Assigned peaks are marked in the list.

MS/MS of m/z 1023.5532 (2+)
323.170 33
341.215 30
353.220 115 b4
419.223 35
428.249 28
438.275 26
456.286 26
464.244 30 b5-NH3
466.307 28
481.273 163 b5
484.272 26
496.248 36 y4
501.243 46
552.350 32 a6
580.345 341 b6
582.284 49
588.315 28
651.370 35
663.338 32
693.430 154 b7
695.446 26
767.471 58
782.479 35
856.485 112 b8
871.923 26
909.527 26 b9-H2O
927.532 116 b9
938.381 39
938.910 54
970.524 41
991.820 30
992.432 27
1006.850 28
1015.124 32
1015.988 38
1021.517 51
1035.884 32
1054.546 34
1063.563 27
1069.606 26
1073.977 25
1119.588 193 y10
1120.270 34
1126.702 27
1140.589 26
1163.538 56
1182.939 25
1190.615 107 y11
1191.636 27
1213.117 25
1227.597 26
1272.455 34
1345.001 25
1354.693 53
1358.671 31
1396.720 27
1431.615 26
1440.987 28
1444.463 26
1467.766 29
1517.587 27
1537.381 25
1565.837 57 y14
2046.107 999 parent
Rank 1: PAALQVLYAPQDAVLSSFR
Chance of being right: 0.90
Modified residues: none | Elemental formula: C94H148N24O27 | Precursor error: -1.3 ppm | Cleavages seen: 7 of 18 | Source protein: Sialoadhesin (SIGLEC1, Q9BZZ2) | Protein's organism: Homo sapiens | Order taken from the database: P1-L4, P10-L15, S16-R19

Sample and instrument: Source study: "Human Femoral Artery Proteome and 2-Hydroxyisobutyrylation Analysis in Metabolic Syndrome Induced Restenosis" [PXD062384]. The analysed material came from Homo sapiens. Digestion enzyme: trypsin. Tandem mass spectra were obtained on timsTOF Pro. Processing: isotope clusters collapsed and converted to charge 1; other peaks left as measured.